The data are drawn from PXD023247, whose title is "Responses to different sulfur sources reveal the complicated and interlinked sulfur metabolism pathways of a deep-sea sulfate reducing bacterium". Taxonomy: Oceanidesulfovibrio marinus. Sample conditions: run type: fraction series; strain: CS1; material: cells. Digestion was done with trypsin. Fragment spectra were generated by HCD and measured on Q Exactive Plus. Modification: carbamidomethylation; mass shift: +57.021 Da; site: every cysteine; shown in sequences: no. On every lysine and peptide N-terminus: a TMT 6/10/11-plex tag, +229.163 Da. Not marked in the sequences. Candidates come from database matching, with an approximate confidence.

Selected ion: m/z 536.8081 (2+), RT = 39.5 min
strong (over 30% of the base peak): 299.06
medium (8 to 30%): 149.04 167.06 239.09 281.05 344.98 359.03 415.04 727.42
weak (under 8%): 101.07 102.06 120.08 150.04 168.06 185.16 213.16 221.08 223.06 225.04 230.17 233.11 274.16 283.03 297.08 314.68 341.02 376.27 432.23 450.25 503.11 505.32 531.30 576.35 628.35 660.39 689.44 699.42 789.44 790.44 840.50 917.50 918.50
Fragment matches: y2 at 233.11, b2 at 432.23, b3 at 531.30, b4 at 628.35, b5 at 727.42, b6 at 840.50, a5 at 699.42, intact tag at 230.17
Rank 1: SDVPVLVD
Certainty: 80%
Other contenders: something else [20%]
Observed mass: 1071.602 Da